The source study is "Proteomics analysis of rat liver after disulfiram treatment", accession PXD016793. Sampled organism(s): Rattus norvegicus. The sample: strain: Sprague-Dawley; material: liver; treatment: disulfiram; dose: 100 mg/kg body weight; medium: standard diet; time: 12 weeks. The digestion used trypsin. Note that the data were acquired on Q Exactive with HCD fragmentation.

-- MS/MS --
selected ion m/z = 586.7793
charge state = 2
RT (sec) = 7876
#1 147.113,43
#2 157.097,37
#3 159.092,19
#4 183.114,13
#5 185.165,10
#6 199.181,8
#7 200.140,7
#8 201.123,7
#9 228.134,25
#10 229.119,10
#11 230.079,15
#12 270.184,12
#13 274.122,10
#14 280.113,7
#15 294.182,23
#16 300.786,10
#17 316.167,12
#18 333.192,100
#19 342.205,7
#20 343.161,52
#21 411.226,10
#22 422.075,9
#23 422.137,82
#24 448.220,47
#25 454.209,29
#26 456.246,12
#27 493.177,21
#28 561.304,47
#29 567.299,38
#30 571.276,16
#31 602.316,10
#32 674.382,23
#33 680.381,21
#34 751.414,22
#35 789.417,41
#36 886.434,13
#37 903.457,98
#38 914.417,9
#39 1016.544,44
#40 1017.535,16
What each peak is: y1 = 147.113; y2 = 294.182; b3 = 422.137; y3 = 454.209; b4 = 493.177; y4 = 567.299; y5 = 680.381; y6 = 751.414
Putative peptide: (-17.03)-QYM(+15.99)ALLC(+57.02)FK, probability 99%
Modifications: cyclisation to pyroglutamate on the N-terminus, oxidation on M3 and carbamidomethylation on C7
Formula: C54H81N11O14S2
Calculated monoisotopic mass: 1171.5406 Da
Mass error: +2.9 ppm
Bonds covered: 6 of 8
Protein match: Xylulose kinase (Xylb, Q3MIF4)
Neutral mass: 1171.544 Da
Further peaks fit a co-eluting peptide: GVINDILDWK (2+, m/z 586.82): b2 = 157.097; b3 = 270.184; y2 = 333.192; y3 = 448.220; y4 = 561.304; y6 = 789.417; y7 = 903.457; y8 = 1016.544